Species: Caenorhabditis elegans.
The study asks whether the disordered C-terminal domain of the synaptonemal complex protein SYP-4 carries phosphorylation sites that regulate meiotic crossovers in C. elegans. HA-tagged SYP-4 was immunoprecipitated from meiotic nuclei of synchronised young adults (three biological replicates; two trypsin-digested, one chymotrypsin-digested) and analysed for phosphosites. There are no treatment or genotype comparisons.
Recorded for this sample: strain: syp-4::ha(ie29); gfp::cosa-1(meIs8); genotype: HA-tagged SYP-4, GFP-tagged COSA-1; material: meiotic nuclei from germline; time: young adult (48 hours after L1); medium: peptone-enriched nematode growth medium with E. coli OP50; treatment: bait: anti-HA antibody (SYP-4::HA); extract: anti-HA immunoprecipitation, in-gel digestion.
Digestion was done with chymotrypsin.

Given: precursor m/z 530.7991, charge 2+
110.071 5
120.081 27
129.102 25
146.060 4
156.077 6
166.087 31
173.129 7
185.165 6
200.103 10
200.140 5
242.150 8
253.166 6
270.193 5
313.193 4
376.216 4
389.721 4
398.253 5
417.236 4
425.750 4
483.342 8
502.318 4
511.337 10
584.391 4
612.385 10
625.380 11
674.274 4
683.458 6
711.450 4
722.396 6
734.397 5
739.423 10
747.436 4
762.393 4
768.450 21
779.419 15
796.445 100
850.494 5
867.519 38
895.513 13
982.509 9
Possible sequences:
  LRQINNGVF - almost certain, 99%
PTMs: none | Theoretical neutral mass: 1059.5825 Da | Matched intensity: 70% | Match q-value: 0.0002 | Species: Caenorhabditis elegans | Observed mass: 1059.584 Da | Specificity: one end was not made by the enzyme
Annotation:
- 120.08: imm. F
- 166.09: y1
- 242.15: QI internal
- 253.17: b2-NH3
- 270.19: b2
- 313.19: b5++
- 389.72: b7-H2O++
- 398.25: b3
- 483.34: a4
- 511.34: b4
- 625.38: b5
- 722.40: b6-NH3
- 739.42: b6
- 768.45: a7
- 779.42: b7-NH3
- 796.45: b7
- 867.52: a8
- 895.51: b8